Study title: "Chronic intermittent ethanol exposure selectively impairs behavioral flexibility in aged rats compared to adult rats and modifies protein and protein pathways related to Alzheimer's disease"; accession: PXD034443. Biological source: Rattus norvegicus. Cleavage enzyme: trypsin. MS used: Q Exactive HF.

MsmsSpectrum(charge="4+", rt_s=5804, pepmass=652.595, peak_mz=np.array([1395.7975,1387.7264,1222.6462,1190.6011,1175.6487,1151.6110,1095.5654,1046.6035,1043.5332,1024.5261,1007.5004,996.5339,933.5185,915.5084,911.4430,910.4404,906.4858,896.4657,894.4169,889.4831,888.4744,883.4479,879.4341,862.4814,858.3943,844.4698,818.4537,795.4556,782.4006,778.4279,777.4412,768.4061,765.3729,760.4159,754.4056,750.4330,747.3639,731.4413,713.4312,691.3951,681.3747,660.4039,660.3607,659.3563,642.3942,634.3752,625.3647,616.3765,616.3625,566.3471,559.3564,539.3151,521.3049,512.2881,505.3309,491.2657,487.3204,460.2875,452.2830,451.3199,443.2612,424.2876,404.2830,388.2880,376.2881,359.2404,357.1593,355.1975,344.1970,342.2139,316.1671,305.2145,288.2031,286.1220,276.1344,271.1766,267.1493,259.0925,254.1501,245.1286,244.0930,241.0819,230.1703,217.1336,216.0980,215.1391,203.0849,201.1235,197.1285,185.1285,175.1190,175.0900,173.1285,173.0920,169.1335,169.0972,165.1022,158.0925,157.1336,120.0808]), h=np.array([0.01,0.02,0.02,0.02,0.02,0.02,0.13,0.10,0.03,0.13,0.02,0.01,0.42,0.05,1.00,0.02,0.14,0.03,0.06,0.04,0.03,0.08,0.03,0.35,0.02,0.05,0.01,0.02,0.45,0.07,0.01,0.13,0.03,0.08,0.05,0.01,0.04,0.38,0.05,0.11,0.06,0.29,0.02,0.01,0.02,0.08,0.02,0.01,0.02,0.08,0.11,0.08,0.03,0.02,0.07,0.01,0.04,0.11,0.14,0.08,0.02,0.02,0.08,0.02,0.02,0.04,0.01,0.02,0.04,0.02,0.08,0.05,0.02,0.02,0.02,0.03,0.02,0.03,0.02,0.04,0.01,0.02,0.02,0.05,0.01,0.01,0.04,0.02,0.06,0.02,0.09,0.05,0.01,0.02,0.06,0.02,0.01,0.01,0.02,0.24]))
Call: [TMTpro]-VTEGSQPFAPVFFQSDDK[TMTpro]
Estimated probability: 0.99
Bond coverage: 13 of 17; From protein: Microtubule-associated protein 2 (Map2, P15146); Protein positions: 334-351; Taxon: Rattus norvegicus; Observed mass: 2606.351 Da
Interpreted peaks: [(120.0808, "immonium F"), (305.2145, "cleaved tag"), (316.1671, "int(PFA)"), (344.1970, "int(PVF)"), (376.2881, "a1+"), (404.2830, "b1+"), (451.3199, "y1+"), (487.3204, "b2-H2O+"), (491.2657, "int(PVFF)"), (505.3309, "b2+"), (512.2881, "int(PFAPV)"), (566.3471, "y2+"), (616.3625, "b3-H2O+"), (634.3752, "b3+"), (659.3563, "int(PFAPVF)"), (681.3747, "y3+"), (691.3951, "b4+"), (750.4330, "a5+"), (760.4159, "b5-H2O+"), (768.4061, "y4+"), (778.4279, "b5+"), (879.4341, "y5-NH3+"), (888.4744, "b6-H2O+"), (896.4657, "y5+"), (906.4858, "b6+"), (1043.5332, "y6+"), (1190.6011, "y7+")]